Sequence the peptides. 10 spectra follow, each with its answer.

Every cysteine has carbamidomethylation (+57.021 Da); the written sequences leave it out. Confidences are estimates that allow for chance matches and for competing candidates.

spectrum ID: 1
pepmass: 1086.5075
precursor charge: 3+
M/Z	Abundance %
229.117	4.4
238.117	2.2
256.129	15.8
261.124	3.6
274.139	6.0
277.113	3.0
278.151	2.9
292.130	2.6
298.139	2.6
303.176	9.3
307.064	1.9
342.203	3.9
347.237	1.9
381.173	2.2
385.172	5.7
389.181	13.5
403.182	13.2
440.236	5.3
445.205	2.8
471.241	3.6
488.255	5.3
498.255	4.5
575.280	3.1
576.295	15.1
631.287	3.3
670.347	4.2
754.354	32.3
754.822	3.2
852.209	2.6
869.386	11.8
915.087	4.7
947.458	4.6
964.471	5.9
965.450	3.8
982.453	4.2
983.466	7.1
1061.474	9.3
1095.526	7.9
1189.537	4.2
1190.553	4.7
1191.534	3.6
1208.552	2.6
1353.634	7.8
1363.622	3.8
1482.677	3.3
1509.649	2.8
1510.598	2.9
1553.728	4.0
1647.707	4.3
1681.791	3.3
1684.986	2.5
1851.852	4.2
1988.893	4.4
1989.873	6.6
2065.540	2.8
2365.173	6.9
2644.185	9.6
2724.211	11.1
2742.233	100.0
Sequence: SSVELPPYSGTQCGIQAEEELLDGQEHQR (fairly confident, 90%)
Peak labels: 303.176 is y2, 440.236 is y3, 754.354 is y6, 869.386 is y7, 982.453 is y8, 1353.634 is y11, 1482.677 is y12, 1553.728 is y13, 1681.791 is y14, 1851.852 is y16, 2742.233 is y24, 274.139 is b3, 403.182 is b4, 964.471 is y8-H2O, 965.450 is y8-NH3, 1061.474 is y18-H2O^2+, 2724.211 is y24-H2O, 256.129 is b3-H2O, 385.172 is b4-H2O, 498.255 is b5-H2O, 229.117 is internal VE, 261.124 is internal PY, 342.203 is internal VEL, 445.205 is internal PPYS, 471.241 is internal ELLD

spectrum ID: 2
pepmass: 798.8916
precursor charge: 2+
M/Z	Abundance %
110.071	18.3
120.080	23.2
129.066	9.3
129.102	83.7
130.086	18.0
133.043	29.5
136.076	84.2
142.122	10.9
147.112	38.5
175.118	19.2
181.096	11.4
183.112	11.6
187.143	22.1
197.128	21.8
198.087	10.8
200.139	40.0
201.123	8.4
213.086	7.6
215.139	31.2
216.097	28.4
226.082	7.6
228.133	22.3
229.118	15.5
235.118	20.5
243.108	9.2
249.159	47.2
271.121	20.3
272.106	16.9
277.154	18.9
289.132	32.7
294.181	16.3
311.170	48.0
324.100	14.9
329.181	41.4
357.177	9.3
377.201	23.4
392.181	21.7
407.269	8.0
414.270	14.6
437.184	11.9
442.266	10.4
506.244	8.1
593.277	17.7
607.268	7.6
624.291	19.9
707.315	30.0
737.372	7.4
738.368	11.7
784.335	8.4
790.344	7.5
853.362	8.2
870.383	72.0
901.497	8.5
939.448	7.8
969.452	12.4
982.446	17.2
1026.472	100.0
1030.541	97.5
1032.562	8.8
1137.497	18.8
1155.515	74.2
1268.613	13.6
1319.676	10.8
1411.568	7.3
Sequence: LTNLEGVYNSETEK (confident, 99%)
Peak labels: 147.112 is y1, 377.201 is y3, 506.244 is y4, 593.277 is y5, 707.315 is y6, 870.383 is y7, 969.452 is y8, 1026.472 is y9, 1155.515 is y10, 1268.613 is y11, 215.139 is b2, 329.181 is b3, 442.266 is b4, 129.102 is y1-H2O, 130.086 is y1-NH3, 853.362 is y7-NH3, 1137.497 is y10-H2O, 197.128 is b2-H2O, 311.170 is b3-H2O, 187.143 is a2, 414.270 is a4, 198.087 is internal TN-H2O, 200.139 is internal NL-CO, 216.097 is internal TN, 228.133 is internal NL, 357.177 is internal NLE, 136.076 is imm Y

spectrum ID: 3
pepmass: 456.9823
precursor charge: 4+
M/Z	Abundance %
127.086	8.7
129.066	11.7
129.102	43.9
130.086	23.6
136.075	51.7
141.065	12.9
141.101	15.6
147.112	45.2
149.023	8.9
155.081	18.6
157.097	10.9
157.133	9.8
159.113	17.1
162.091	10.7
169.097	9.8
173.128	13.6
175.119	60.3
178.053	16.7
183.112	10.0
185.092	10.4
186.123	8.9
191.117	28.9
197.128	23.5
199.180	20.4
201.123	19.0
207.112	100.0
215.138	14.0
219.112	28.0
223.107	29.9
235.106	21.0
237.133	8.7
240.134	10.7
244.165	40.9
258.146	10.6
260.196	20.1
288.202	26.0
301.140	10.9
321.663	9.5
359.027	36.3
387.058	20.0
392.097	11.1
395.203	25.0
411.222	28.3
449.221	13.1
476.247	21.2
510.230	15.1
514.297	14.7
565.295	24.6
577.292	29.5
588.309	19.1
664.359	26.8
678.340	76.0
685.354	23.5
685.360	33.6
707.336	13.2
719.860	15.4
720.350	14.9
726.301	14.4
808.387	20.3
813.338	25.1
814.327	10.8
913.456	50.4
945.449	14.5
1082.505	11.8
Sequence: FAAPGSLVHHTTGMSSPK (fairly confident, 90%)
Peak labels: 147.112 is y1, 244.165 is y2, 707.336 is y7, 808.387 is y8, 945.449 is y9, 1082.505 is y10, 719.860 is y14^2+, 219.112 is b2, 129.102 is y1-H2O, 130.086 is y1-NH3, 157.097 is y3-H2O^2+, 191.117 is a2

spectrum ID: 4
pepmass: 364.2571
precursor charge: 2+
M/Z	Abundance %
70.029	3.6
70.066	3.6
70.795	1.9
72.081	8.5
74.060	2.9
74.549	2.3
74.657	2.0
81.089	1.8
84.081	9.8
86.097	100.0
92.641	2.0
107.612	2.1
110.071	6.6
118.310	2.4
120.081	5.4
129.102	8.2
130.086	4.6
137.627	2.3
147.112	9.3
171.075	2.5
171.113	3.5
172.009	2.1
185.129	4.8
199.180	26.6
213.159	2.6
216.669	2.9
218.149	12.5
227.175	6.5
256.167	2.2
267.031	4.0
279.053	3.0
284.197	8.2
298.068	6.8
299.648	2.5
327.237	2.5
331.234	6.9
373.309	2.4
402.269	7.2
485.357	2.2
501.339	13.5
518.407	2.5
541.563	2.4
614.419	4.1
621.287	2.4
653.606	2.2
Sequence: LLVALAK (confident, 99%)
Peak labels: 147.112 is y1, 218.149 is y2, 331.234 is y3, 402.269 is y4, 501.339 is y5, 614.419 is y6, 227.175 is b2, 129.102 is y1-H2O, 130.086 is y1-NH3, 199.180 is a2, 171.113 is internal VA, 185.129 is internal AL, 213.159 is internal LV, 256.167 is internal ALA, 284.197 is internal LVA, 72.081 is imm V, 84.081 is imm K-NH3, 86.097 is imm L/I

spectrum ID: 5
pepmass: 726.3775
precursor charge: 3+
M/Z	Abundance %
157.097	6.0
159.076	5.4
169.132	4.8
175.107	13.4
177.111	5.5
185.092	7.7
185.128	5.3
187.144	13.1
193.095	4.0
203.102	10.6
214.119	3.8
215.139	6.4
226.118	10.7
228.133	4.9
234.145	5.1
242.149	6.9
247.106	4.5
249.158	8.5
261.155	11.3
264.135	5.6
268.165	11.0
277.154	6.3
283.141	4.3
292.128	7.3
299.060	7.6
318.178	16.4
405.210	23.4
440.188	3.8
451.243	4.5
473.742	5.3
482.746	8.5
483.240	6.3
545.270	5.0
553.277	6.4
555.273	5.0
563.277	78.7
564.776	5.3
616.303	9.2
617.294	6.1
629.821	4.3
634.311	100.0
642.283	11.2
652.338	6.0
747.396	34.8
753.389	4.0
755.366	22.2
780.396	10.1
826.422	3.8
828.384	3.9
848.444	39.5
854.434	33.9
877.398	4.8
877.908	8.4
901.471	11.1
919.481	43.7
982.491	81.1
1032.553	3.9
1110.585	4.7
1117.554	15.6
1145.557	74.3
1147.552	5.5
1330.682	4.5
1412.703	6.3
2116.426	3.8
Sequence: TTSSQHLVQYLATIAGTSGNK (confident, 99%)
Peak labels: 261.155 is y2, 318.178 is y3, 405.210 is y4, 563.277 is y6, 634.311 is y7, 747.396 is y8, 848.444 is y9, 919.481 is y10, 203.102 is b2, 642.283 is b6, 755.366 is b7, 854.434 is b8, 982.491 is b9, 1145.557 is b10, 629.821 is b11^2+, 545.270 is y6-H2O, 616.303 is y7-H2O, 901.471 is y10-H2O, 451.243 is y10-H2O^2+, 185.092 is b2-H2O, 482.746 is b9-H2O^2+, 483.240 is b9-NH3^2+, 1412.703 is b13-H2O, 175.107 is a2, 1117.554 is a10, 159.076 is internal GT, 185.128 is internal LA, 187.144 is internal TI-CO, 215.139 is internal TI, 228.133 is internal VQ, 242.149 is internal IAG, 249.158 is internal YL-CO, 264.135 is internal QY-CO, 277.154 is internal YL, 292.128 is internal QY, 440.188 is internal SSQH

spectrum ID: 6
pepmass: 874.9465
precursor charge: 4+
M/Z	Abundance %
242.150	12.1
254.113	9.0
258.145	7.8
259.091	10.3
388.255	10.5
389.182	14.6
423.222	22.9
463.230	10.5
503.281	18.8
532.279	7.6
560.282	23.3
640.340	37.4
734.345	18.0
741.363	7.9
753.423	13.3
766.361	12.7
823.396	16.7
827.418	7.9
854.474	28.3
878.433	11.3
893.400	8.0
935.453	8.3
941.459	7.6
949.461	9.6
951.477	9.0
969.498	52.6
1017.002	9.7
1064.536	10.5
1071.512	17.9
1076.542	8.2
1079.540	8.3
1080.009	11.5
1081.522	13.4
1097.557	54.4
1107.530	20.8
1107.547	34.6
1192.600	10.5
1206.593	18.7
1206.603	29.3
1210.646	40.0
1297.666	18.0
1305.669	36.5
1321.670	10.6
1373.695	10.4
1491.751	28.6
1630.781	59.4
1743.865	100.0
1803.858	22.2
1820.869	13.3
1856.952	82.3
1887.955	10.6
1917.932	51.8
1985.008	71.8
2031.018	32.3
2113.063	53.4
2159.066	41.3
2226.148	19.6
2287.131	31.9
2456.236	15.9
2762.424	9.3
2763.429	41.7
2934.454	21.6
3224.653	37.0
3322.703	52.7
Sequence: SSPPVEHPAGTSTADRDVIIQQLQDTLHDLQK (fairly confident, 90%)
Peak labels: 388.255 is y3, 503.281 is y4, 640.340 is y5, 753.423 is y6, 854.474 is y7, 969.498 is y8, 1097.557 is y9, 1210.646 is y10, 2763.429 is y25, 3322.703 is y30, 734.345 is b7, 1917.932 is b19, 2031.018 is b20, 2159.066 is b21, 2287.131 is b22, 258.145 is y2-NH3, 1079.540 is y9-H2O, 1321.670 is y11-NH3, 1373.695 is y25-NH3^2+, 254.113 is b3-H2O, 423.222 is internal PPVE, 463.230 is internal PVEH, 560.282 is internal PPVEH

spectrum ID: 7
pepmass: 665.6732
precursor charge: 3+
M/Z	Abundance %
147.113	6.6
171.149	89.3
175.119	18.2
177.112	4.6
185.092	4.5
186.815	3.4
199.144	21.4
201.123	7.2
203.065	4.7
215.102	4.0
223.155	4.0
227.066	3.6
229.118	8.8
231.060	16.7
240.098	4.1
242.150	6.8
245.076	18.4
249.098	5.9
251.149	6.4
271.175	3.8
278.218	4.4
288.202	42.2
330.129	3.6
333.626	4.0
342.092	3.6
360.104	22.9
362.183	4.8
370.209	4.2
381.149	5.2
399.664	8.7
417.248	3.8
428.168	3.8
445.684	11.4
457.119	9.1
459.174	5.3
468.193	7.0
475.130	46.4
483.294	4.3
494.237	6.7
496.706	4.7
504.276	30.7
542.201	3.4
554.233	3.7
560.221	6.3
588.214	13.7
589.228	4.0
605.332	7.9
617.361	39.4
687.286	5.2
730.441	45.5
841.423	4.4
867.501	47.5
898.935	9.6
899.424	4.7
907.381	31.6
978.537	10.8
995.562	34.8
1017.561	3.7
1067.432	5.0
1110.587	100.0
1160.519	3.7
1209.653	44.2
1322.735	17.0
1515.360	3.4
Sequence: VVDDEDLVDQHLISELR (confident, 99%)
Peak labels: 175.119 is y1, 288.202 is y2, 417.248 is y3, 504.276 is y4, 617.361 is y5, 730.441 is y6, 867.501 is y7, 995.562 is y8, 1110.587 is y9, 1209.653 is y10, 605.332 is y10^2+, 1322.735 is y11, 841.423 is y14^2+, 898.935 is y15^2+, 199.144 is b2, 271.175 is y2-NH3, 978.537 is y8-NH3, 171.149 is a2, 201.123 is internal IS, 203.065 is internal DD-CO, 215.102 is internal VD, 223.155 is internal HL-CO, 227.066 is internal DE-H2O, 229.118 is internal DL, 231.060 is internal DD, 245.076 is internal DE, 251.149 is internal HL, 330.129 is internal VDD, 342.092 is internal DDE-H2O, 360.104 is internal DDE, 381.149 is internal DQH, 459.174 is internal VDDE, 475.130 is internal DDED, 494.237 is internal DQHL

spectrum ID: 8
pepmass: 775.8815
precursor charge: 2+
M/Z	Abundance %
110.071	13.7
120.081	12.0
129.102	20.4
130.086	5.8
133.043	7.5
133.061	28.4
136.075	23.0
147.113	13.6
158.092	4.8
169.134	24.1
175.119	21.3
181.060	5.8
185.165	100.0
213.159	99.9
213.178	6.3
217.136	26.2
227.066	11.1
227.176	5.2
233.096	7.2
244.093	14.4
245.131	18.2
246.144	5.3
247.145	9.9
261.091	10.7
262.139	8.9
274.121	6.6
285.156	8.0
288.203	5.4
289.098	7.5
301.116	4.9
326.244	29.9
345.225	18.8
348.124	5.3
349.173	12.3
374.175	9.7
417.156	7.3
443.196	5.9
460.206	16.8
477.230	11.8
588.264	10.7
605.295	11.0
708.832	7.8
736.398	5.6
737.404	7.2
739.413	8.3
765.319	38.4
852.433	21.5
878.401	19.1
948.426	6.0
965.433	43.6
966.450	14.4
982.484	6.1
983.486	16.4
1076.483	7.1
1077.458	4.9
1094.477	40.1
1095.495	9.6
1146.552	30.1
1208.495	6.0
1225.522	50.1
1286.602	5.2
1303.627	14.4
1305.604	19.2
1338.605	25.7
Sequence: VILMESLCQQSDK (confident, 99%)
Peak labels: 147.113 is y1, 262.139 is y2, 349.173 is y3, 477.230 is y4, 605.295 is y5, 765.319 is y6, 878.401 is y7, 965.433 is y8, 1094.477 is y9, 1225.522 is y10, 1338.605 is y11, 213.159 is b2, 326.244 is b3, 129.102 is y1-H2O, 130.086 is y1-NH3, 460.206 is y4-NH3, 588.264 is y5-NH3, 1077.458 is y9-NH3, 1208.495 is y10-NH3, 185.165 is a2, 217.136 is internal LM-CO, 227.176 is internal IL, 233.096 is internal ME-CO, 245.131 is internal LM, 261.091 is internal ME, 274.121 is internal LC, 289.098 is internal CQ, 348.124 is internal MES, 374.175 is internal LME, 417.156 is internal CQQ, 133.043 is imm C(cam)

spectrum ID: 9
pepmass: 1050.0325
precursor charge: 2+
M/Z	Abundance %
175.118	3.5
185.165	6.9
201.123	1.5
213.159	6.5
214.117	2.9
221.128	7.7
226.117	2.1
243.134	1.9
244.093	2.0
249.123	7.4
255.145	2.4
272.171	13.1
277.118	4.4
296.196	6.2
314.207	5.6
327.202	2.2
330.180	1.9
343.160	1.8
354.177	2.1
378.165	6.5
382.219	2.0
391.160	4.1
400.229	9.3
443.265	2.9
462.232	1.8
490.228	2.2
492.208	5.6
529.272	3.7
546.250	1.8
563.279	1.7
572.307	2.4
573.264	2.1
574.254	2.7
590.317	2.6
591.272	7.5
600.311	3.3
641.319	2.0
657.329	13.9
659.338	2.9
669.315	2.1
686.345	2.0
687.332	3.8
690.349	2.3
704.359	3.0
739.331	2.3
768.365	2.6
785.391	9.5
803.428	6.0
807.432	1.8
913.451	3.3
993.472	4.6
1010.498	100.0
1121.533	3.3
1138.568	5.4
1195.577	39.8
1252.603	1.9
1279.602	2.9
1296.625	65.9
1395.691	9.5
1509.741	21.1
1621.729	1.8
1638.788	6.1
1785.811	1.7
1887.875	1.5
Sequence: LVTFENVTGQPQQGAEQPR (confident, 99%)
Peak labels: 175.118 is y1, 272.171 is y2, 400.229 is y3, 529.272 is y4, 600.311 is y5, 657.329 is y6, 785.391 is y7, 913.451 is y8, 1010.498 is y9, 1195.577 is y11, 1296.625 is y12, 1395.691 is y13, 1509.741 is y14, 1638.788 is y15, 213.159 is b2, 314.207 is b3, 590.317 is b5, 704.359 is b6, 803.428 is b7, 255.145 is y2-NH3, 382.219 is y3-H2O, 768.365 is y7-NH3, 1121.533 is y10-NH3, 1279.602 is y12-NH3, 296.196 is b3-H2O, 443.265 is b4-H2O, 572.307 is b5-H2O, 686.345 is b6-H2O, 687.332 is b6-NH3, 185.165 is a2, 201.123 is internal VT, 214.117 is internal NV, 221.128 is internal TF-CO, 226.117 is internal QP, 244.093 is internal EN, 249.123 is internal TF, 277.118 is internal FE, 343.160 is internal ENV, 354.177 is internal QPQ, 378.165 is internal TFE, 391.160 is internal FEN, 490.228 is internal FENV, 492.208 is internal TFEN

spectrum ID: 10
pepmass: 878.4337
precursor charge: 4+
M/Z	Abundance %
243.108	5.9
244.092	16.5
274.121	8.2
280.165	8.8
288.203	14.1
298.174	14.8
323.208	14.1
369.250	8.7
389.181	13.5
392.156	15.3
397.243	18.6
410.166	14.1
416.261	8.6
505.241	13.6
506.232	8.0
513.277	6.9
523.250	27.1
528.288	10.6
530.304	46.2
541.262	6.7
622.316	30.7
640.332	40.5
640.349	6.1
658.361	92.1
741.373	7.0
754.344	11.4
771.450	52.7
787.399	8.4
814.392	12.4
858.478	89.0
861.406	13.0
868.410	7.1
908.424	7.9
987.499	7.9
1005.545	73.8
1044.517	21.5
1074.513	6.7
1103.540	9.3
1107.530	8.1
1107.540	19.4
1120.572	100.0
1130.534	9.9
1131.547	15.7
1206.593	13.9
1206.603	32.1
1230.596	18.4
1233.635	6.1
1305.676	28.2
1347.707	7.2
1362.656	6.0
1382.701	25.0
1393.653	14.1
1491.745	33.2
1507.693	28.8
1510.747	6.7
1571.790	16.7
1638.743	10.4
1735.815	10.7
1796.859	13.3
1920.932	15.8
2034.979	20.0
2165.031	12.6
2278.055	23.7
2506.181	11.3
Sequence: ENPSLVMPPKPADHTAEWYNIDFSLQNQLR (confident, 99%)
Peak labels: 288.203 is y2, 416.261 is y3, 530.304 is y4, 658.361 is y5, 771.450 is y6, 858.478 is y7, 1005.545 is y8, 1120.572 is y9, 1347.707 is y11, 1510.747 is y12, 244.092 is b2, 541.262 is b5, 640.332 is b6, 2278.055 is b20, 2506.181 is b22, 513.277 is y4-NH3, 1103.540 is y9-NH3, 410.166 is b4-H2O, 523.250 is b5-H2O, 622.316 is b6-H2O, 754.344 is b7-NH3, 1796.859 is b17-H2O, 1130.534 is b20-H2O^2+, 243.108 is internal QN, 280.165 is internal PSL-H2O, 298.174 is internal PSL, 323.208 is internal PPK, 397.243 is internal PSLV

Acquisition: This one is from Rattus norvegicus. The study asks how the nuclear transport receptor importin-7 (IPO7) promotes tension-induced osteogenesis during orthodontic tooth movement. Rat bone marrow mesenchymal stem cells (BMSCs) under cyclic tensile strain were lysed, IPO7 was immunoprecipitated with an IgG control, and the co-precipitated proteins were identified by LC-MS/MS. Cleavage enzyme: trypsin. Instrument of acquisition: Q Exactive. Fragment m/z values are singly charged equivalents where a charge could be assigned, and as recorded otherwise.